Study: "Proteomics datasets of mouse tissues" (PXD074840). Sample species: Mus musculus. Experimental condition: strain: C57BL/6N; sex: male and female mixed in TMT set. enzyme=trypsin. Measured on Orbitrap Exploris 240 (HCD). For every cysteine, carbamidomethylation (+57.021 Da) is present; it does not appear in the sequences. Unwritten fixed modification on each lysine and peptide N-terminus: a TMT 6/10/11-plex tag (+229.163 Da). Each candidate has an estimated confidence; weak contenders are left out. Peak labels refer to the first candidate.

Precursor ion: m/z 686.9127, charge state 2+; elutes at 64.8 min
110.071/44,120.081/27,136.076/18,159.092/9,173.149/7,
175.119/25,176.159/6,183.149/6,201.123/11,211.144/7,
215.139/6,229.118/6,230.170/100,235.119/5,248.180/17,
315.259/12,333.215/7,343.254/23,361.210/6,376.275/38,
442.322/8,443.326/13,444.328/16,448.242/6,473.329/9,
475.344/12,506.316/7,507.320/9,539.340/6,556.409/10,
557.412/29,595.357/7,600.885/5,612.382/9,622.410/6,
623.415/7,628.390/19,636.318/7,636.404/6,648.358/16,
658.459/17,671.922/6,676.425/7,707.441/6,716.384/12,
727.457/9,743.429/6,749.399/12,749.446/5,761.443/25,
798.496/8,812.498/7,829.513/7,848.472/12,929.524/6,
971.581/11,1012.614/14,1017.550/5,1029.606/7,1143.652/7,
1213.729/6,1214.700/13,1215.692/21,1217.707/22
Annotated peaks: 175.119 y1; 612.382 y5; 812.498 y7; 1012.614 y9; 361.210 b1; 448.242 b2; 648.358 b4; 761.443 b5; 971.581 b7; 595.357 y5-NH3; 743.429 b5-H2O; 333.215 a1; 230.170 cleaved tag
Interpretation: MSLSLPLINR
Confidence in the match: high
Other candidates: n/a
PTMs: only the fixed ones | Elemental formula: C58[13C]4H110N15[15N]O16S | Backbone bonds with an ion: 7 of 9 | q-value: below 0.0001 | From protein: GDH/6PGL endoplasmic bifunctional protein (H6pd, Q8CFX1) | Residues: 727-736 | Order not fixed by the main ion series: P6-L7, I8-N9
Likely also present: YGGELVPHFPAWVK (3+), giving 376.275 y1; 475.344 y2; 636.318 b4; 749.399 b5; 829.513 y5; 848.472 b6